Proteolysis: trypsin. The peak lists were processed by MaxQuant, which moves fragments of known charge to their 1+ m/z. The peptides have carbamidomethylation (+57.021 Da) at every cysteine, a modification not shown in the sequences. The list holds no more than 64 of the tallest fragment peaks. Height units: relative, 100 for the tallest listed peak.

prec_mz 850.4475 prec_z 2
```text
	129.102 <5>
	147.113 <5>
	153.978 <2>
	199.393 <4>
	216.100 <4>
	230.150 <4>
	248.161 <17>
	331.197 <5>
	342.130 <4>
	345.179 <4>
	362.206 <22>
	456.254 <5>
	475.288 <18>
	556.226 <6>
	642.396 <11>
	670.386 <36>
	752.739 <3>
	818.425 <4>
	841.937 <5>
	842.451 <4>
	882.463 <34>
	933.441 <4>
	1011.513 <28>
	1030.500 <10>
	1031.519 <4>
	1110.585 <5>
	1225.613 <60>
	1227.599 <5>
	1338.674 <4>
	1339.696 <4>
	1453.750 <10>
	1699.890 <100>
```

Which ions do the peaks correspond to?
147.113 is y_1; 248.161 is y_2; 362.206 is y_3; 475.288 is y_4; 818.425 is y_7; 933.441 is y_8; 1030.500 is y_9; 456.254 is b_4; 670.386 is b_6; 882.463 is b_8; 1011.513 is b_9; 1110.585 is b_10; 1225.613 is b_11; 1338.674 is b_12; 129.102 is y_1-H2O; 230.150 is y_2-H2O; 345.179 is y_3-NH3; 1227.599 is y_11-NH3; 642.396 is a_6; 841.937 is prec-NH3²⁺; 1699.890 is prec; 216.100 is int NT; 342.130 is int PN(deam)E; 556.226 is int PN(deam)EVD

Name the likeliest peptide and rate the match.
ALRDTLPN(deam)EVDLNTK (0.99)